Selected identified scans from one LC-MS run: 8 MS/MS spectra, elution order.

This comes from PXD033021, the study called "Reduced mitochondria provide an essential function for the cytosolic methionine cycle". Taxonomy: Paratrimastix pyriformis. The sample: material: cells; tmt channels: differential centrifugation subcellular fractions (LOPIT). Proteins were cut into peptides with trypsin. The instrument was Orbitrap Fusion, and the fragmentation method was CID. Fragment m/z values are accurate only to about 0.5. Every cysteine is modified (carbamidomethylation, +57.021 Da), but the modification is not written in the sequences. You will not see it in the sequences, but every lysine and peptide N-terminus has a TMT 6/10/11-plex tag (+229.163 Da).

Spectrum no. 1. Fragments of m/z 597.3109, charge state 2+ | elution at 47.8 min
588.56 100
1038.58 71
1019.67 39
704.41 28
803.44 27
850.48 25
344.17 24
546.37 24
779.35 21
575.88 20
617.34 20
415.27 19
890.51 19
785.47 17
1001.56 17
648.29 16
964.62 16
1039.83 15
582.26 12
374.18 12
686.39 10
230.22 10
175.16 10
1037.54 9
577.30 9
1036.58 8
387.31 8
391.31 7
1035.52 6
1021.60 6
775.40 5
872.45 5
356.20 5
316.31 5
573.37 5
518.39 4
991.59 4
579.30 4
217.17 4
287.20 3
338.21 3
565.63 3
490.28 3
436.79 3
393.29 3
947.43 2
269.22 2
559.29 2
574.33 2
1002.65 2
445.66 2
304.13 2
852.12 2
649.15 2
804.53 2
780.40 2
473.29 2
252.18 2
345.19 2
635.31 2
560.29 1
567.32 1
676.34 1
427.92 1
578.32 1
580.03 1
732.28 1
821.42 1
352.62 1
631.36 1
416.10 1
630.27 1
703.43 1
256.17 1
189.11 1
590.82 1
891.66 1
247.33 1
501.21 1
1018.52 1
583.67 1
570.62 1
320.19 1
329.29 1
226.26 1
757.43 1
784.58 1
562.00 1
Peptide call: NAMASVSER
How sure: 99%
Elemental formula: C45[13C]4H85N14[15N]O17S
Bonds covered: 8 of 8
Precursor neutral mass: 1192.607 Da
Order not fixed by the main ion series: none
Marked peaks: [(175.16, "y1"), (287.20, "y2-17"), (304.13, "y2"), (316.31, "a1"), (344.17, "b1"), (374.18, "y3-17"), (387.31, "a2"), (391.31, "y3"), (415.27, "b2"), (416.10, "b2+i"), (490.28, "y4"), (518.39, "a3"), (546.37, "b3"), (559.29, "y5-18"), (577.30, "y5"), (578.32, "y5+i"), (588.56, "prec-18^2"), (617.34, "b4"), (648.29, "y6"), (649.15, "y6+i"), (686.39, "b5-18"), (704.41, "b5"), (775.40, "a6"), (779.35, "y7"), (780.40, "y7+i"), (785.47, "b6-18"), (803.44, "b6"), (804.53, "b6+i"), (850.48, "y8"), (872.45, "b7-18"), (890.51, "b7"), (891.66, "b7+i"), (991.59, "a8"), (1001.56, "b8-18"), (1002.65, "b8-18+i"), (1019.67, "b8")]

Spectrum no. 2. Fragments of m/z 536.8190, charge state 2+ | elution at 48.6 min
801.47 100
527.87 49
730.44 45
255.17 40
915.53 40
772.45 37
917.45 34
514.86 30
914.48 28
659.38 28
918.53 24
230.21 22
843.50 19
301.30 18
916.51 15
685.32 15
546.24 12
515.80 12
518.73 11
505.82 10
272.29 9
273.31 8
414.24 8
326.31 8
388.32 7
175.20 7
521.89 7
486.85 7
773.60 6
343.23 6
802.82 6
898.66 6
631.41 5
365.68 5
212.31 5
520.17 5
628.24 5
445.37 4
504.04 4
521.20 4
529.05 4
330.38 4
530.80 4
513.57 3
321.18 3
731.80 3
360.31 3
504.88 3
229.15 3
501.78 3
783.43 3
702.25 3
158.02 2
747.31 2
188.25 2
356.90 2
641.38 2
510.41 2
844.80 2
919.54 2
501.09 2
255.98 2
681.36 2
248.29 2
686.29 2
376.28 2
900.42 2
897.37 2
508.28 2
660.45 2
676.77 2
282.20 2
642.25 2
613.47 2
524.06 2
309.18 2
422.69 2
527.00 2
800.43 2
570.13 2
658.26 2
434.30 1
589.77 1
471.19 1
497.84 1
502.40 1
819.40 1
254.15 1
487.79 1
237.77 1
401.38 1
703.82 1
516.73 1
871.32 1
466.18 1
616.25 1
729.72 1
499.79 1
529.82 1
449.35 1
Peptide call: ASGTLAAPR
How sure: 99%
Elemental formula: C43[13C]4H82N13[15N]O14
Bonds covered: 8 of 8
Precursor neutral mass: 1071.623 Da
Order not fixed by the main ion series: none
Marked peaks: [(158.02, "y1-17"), (175.20, "y1"), (255.17, "y2-17"), (272.29, "y2"), (301.30, "b1"), (343.23, "y3"), (360.31, "a2"), (388.32, "b2"), (414.24, "y4"), (445.37, "b3"), (527.87, "prec-18^2"), (546.24, "b4"), (631.41, "a5"), (641.38, "b5-18"), (659.38, "b5"), (660.45, "b5+i"), (685.32, "y7"), (686.29, "y7+i"), (730.44, "b6"), (772.45, "y8"), (773.60, "y8+i"), (783.43, "b7-18"), (801.47, "b7"), (898.66, "b8")]

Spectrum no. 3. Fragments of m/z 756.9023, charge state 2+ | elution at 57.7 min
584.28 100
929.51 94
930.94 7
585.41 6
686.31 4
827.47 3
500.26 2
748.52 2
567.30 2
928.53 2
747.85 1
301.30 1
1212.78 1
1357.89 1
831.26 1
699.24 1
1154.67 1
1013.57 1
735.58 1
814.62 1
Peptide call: AAQGEGADPGALAR
How sure: 90%
Elemental formula: C60[13C]4H106N19[15N]O22
Bonds covered: 5 of 13
Precursor neutral mass: 1511.790 Da
Order not fixed by the main ion series: A2-Q3, G4-E5, G6-D8, P9-A11, L12-R14
Marked peaks: [(301.30, "b1"), (500.26, "b3"), (584.28, "y6"), (585.41, "y6+i"), (686.31, "b5"), (827.47, "y9"), (929.51, "b8"), (1154.67, "b11")]

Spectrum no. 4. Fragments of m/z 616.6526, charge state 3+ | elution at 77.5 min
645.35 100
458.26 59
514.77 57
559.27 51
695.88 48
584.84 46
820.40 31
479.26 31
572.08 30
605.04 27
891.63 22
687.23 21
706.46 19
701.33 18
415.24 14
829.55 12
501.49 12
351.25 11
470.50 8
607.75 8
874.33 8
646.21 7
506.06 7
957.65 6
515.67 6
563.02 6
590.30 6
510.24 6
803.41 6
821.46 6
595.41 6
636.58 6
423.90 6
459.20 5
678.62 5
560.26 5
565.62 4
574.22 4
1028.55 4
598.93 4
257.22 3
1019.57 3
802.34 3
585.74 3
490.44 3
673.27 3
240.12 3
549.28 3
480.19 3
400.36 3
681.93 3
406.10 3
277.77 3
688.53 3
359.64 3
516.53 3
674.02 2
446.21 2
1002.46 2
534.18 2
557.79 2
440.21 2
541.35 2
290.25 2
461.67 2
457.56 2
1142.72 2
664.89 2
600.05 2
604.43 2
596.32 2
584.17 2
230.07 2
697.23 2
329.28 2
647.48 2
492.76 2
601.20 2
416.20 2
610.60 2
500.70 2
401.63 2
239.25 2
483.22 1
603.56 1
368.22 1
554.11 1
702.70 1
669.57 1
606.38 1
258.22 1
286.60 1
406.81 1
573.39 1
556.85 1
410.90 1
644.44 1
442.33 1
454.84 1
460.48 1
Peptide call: GLTAEQQANFTPADR
How sure: 99%
Elemental formula: C76[13C]4H127N22[15N]O27
Bonds covered: 8 of 14
Precursor neutral mass: 1846.936 Da
Order not fixed by the main ion series: G1-L2, T3-E5, P12-R15
Marked peaks: [(351.25, "b5^2"), (400.36, "b2"), (415.24, "b6^2"), (446.21, "y8^2"), (458.26, "y4"), (459.20, "y4+i"), (470.50, "b7-18^2"), (479.26, "b7^2"), (501.49, "b3 or y9-18^2"), (510.24, "y9^2"), (514.77, "b8^2"), (559.27, "y5"), (560.26, "y5+i"), (572.08, "b9^2"), (645.35, "b10^2"), (687.23, "b11-18^2"), (695.88, "b11^2"), (701.33, "b5"), (706.46, "y6"), (820.40, "y7"), (821.46, "y7+i"), (829.55, "b6"), (891.63, "y8"), (957.65, "b7"), (1019.57, "y9"), (1028.55, "b8")]

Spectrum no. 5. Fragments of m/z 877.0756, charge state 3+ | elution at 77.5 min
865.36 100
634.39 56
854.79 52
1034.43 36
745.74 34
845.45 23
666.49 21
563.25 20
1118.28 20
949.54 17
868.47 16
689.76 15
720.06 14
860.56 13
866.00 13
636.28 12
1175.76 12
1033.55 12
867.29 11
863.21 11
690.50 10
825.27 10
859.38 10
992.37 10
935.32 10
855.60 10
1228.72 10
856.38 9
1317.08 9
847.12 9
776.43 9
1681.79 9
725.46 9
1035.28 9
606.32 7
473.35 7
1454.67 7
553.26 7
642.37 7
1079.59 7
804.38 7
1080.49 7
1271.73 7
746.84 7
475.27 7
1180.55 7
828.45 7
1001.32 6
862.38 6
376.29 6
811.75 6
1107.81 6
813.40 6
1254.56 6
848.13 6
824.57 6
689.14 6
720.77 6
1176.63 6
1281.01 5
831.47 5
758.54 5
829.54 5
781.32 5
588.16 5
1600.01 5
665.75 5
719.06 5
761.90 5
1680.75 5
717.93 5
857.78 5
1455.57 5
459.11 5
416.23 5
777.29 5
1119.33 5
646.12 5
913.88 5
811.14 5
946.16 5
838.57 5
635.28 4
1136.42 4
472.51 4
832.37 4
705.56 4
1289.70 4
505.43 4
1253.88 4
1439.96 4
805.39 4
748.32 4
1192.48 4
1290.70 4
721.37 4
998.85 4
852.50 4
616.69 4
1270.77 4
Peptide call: AASAGCGMGSTCGGPEPADLHGLAR
How sure: 99%
Elemental formula: C103[13C]4H174N33[15N]O37S3
Bonds covered: 13 of 24
Precursor neutral mass: 2628.205 Da
Order not fixed by the main ion series: A1-G7, P15-E16, G22-R25
Marked peaks: [(416.23, "y4"), (553.26, "y5"), (636.28, "y13-18^2"), (666.49, "y6"), (690.50, "b13-18^2"), (725.46, "y14^2"), (781.32, "y7"), (804.38, "b7"), (805.39, "b7+i"), (852.50, "y8"), (935.32, "b8"), (949.54, "y9"), (992.37, "b9"), (1079.59, "b10"), (1175.76, "y11"), (1176.63, "y11+i"), (1180.55, "b11"), (1289.70, "y13"), (1290.70, "y13+i"), (1454.67, "b14"), (1455.57, "b14+i"), (1680.75, "b16")]

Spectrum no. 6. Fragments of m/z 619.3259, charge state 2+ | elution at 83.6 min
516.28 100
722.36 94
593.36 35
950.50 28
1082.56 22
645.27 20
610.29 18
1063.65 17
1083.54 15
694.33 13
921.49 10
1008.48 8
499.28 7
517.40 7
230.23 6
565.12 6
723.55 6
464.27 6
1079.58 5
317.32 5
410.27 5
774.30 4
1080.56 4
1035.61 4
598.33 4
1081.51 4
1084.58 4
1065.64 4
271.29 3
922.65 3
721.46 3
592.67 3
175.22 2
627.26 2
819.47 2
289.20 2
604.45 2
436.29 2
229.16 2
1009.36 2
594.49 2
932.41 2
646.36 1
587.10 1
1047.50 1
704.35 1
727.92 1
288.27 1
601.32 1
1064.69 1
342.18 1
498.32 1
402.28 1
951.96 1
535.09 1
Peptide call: SFEEPMIR
How sure: 99%
Elemental formula: C52[13C]4H89N12[15N]O16S
Bonds covered: 7 of 7
Precursor neutral mass: 1236.637 Da
Order not fixed by the main ion series: none
Marked peaks: [(175.22, "y1"), (271.29, "y2-17"), (288.27, "y2"), (289.20, "a1"), (317.32, "b1"), (436.29, "a2"), (464.27, "b2"), (499.28, "y4-17"), (516.28, "y4"), (517.40, "y4+i"), (593.36, "b3"), (594.49, "b3+i"), (610.29, "prec-18^2"), (627.26, "y5-18"), (645.27, "y5"), (646.36, "y5+i"), (694.33, "a4"), (704.35, "b4-18"), (722.36, "b4"), (723.55, "b4+i"), (774.30, "y6"), (819.47, "b5"), (921.49, "y7"), (922.65, "y7+i"), (932.41, "b6-18"), (950.50, "b6"), (1035.61, "a7"), (1063.65, "b7"), (1064.69, "b7+i")]

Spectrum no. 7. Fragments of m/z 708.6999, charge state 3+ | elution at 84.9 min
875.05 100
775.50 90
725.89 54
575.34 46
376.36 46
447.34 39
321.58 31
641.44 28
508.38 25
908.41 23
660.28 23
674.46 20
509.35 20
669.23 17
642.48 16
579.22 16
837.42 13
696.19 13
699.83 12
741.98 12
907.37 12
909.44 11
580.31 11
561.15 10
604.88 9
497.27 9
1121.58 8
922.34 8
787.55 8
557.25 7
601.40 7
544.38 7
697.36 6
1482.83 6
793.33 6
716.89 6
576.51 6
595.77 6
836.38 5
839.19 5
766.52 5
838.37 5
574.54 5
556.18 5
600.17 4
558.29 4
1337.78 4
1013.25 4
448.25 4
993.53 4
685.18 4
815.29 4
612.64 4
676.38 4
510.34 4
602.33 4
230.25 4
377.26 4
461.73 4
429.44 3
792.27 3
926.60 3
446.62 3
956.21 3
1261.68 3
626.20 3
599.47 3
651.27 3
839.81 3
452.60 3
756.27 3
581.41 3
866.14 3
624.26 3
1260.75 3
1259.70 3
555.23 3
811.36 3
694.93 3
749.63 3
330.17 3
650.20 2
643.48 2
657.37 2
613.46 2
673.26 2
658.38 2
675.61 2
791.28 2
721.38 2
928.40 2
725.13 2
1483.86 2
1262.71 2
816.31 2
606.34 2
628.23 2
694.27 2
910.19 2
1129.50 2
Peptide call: AQDCSMAQSELVQAK
How sure: 99%
Elemental formula: C82[13C]8H152N22[15N]2O30S2
Bonds covered: 10 of 14
Precursor neutral mass: 2123.078 Da
Order not fixed by the main ion series: A1-D3, C4-M6
Marked peaks: [(376.36, "y1"), (377.26, "y1+i"), (447.34, "y2"), (448.25, "y2+i"), (497.27, "b7^2"), (544.38, "b3"), (561.15, "b8^2"), (575.34, "y3"), (576.51, "y3+i"), (604.88, "b9^2"), (660.28, "b10-18^2"), (669.23, "b10^2"), (674.46, "y4"), (675.61, "y4+i"), (725.89, "b11^2"), (775.50, "b12^2"), (787.55, "y5"), (875.05, "b14^2"), (922.34, "b6"), (993.53, "b7"), (1121.58, "b8")]

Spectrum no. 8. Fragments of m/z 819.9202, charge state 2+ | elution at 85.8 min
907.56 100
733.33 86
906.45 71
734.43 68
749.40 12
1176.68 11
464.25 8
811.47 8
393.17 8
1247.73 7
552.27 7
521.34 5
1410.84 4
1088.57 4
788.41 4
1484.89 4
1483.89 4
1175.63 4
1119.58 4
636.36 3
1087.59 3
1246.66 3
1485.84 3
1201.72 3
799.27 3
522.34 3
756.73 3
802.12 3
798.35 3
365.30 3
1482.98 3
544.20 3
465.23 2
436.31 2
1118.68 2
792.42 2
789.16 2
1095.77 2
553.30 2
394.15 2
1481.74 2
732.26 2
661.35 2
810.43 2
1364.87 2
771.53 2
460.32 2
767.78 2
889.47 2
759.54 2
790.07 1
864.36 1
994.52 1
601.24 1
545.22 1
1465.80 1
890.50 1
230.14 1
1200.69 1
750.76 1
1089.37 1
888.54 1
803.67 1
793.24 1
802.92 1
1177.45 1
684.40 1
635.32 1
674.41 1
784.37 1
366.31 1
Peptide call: YAGPDPQEIYTR
How sure: 99%
Elemental formula: C71[13C]4H112N17[15N]O23
Bonds covered: 5 of 11
Precursor neutral mass: 1637.826 Da
Order not fixed by the main ion series: P4-D5, P6-E8, I9-R12
Marked peaks: [(365.30, "a1"), (393.17, "b1"), (394.15, "b1+i"), (436.31, "a2"), (464.25, "b2"), (465.23, "b2+i"), (521.34, "b3"), (552.27, "y4"), (553.30, "y4+i"), (733.33, "b5"), (792.42, "y6-17"), (793.24, "y6-17+i"), (906.45, "y7"), (1087.59, "b8"), (1175.63, "y10"), (1246.66, "y11")]